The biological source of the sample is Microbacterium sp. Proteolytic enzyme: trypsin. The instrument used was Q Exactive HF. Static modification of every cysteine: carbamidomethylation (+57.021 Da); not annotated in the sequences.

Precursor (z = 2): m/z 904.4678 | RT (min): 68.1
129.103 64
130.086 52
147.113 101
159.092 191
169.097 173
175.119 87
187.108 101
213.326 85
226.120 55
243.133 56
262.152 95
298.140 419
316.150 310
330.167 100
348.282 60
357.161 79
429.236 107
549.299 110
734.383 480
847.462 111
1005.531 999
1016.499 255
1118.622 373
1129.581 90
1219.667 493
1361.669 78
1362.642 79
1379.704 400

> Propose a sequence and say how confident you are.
{"VSELCTLTGLGQSTVSR": 0.99}

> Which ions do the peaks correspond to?
1005.531 (y(10)) | 1219.667 (y(12)) | 734.383 (y(7)) | 298.140 (b(3)-H2O) | 1379.704 (y(13)) | 1118.622 (y(11)) | 316.150 (b(3)) | 169.097 (b(2)-H2O) | 847.462 (y(8)) | 549.299 (y(5)) | 429.236 (b(4)) | 187.108 (b(2)) | 330.167 (internal SEL) | 262.152 (y(2)) | 175.119 (y(1)) | 1361.669 (y(13)-H2O) | 243.133 (internal EL)

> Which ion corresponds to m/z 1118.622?
m/z 1118.622 is y(11): the last 11 residues (LTGLGQSTVSR), charge 1+.

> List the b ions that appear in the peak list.
b2, b3 and b4.